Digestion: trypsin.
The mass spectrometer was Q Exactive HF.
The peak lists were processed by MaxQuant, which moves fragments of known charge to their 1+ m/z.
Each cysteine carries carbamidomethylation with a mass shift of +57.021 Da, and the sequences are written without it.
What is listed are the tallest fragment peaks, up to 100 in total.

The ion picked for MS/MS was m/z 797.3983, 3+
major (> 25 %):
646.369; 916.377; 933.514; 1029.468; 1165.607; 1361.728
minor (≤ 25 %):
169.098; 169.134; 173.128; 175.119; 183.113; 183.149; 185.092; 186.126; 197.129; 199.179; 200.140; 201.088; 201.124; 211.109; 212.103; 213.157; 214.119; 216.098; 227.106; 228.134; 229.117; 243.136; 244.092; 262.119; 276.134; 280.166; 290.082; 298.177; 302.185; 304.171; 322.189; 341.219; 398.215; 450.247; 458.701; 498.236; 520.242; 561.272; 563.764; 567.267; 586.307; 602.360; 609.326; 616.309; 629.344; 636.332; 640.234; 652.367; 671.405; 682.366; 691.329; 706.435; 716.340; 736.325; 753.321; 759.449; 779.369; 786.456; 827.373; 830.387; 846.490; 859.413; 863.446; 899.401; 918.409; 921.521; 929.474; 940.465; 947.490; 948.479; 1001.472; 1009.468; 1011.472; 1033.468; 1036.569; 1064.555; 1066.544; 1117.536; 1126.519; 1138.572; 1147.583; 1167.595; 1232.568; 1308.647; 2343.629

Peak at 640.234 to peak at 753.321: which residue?
The separation is 113.087, consistent with leucine or isoleucine (L/I) at residue mass 113.084.

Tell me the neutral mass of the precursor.
Subtract 1.00728 from the m/z and multiply the result by 3: 2389.173 Da.

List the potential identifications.
HDGDQSLYIPVTMSSIPVFQR - confident

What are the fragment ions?
1029.468 -> b9; 646.369 -> y5; 916.377 -> b8; 1361.728 -> y12; 933.514 -> y8; 1165.607 -> y10; 846.490 -> y7; 280.166 -> internal PVT-H2O; 753.321 -> b7; 169.134 -> internal PV-CO; 298.177 -> internal PVT; 197.129 -> internal PV; 175.119 -> y1; 1064.555 -> y9; 759.449 -> y6; 201.124 -> internal SL; 183.113 -> internal SL-H2O; 173.128 -> internal SL-CO; 629.344 -> y5-NH3; 640.234 -> b6; 450.247 -> y3; 1001.472 -> a9; 276.134 -> internal FQ; 1126.519 -> b10; 563.764 -> b10++; 216.098 -> internal QS; 244.092 -> internal DQ

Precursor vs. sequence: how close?
The calculated m/z equals 797.3985; accordingly, the error equals -0.2 ppm.